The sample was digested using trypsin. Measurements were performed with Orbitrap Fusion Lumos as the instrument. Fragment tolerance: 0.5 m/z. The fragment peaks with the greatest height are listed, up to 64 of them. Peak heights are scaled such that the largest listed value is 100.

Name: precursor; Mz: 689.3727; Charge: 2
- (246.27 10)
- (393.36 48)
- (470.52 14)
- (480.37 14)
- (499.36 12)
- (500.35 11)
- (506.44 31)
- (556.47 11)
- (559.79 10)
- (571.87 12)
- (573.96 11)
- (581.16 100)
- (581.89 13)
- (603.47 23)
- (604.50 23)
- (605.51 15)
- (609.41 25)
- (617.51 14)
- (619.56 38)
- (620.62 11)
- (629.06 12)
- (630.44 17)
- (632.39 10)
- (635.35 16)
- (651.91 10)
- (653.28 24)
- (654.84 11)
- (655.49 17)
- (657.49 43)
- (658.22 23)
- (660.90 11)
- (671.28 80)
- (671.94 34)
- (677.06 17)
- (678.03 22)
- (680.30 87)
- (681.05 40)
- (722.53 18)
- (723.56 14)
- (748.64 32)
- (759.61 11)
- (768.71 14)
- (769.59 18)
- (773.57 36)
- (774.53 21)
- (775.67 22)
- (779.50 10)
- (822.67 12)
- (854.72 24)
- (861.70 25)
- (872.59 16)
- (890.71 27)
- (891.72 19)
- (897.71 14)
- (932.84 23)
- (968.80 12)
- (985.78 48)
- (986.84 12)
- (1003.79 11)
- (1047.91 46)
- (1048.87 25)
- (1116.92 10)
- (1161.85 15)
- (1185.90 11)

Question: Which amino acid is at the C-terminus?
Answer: Arginine [R].

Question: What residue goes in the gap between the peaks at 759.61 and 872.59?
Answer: Measured gap 112.98 versus residue mass 113.08: a match to leucine or isoleucine (L/I).

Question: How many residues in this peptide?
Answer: 13 residues long.

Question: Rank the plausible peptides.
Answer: SGSVDALELIFAR, 0.99

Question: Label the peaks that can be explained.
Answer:
246.27	y2
393.36	y3
506.44	y4
619.56	y5
748.64	y6
861.70	y7
932.84	y8
1047.91	y9
573.96	y10^2
617.51	y11^2
630.44	b7
759.61	b8
872.59	b9
985.78	b10
499.36	b6-18
680.30	prec-18^2
620.62	y5 iso1
986.84	b10 iso1
1048.87	y9 iso1

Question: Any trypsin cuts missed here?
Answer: No.

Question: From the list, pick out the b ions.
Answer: b7, b8, b9 and b10.

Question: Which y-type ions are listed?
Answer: y2, y3, y4, y5, y6, y7, y8, y9, y10 and y11.

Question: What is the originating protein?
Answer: Uncharacterized protein (SELMODRAFT_5249, D8S9U6), residues 136 to 148.